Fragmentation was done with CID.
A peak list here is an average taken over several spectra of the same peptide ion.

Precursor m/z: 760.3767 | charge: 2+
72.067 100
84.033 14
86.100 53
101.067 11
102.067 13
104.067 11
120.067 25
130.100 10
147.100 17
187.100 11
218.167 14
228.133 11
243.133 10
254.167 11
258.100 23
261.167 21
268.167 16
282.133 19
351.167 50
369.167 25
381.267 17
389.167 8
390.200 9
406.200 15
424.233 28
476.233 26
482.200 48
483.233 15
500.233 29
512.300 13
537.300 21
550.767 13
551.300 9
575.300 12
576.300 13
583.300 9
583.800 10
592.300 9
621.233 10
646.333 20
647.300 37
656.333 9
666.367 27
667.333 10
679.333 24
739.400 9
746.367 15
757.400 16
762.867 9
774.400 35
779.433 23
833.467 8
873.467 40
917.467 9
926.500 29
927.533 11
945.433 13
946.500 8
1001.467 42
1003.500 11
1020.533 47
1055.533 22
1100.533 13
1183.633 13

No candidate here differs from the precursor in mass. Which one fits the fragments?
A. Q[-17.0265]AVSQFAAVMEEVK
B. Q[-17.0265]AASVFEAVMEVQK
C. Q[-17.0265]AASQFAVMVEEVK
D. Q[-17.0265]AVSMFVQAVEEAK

It's D: Q[-17.0265]AVSMFVQAVEEAK. Compare the matched b and y ions: 2 for A, 0 for B, 1 for C and 12 for D.

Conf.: 99%
Assignments:
b4-H2O+: 351.167
b4+: 369.167
y4+: 476.233
b5-H2O+: 482.200
b5+: 500.233
y5+: 575.300
y10++: 576.300
y6+: 646.333
b6+: 647.300
b7+: 746.367
y7-NH3+: 757.400
y7+: 774.400
y8+: 873.467
b9+: 945.433
y9-NH3+: 1003.500
y9+: 1020.533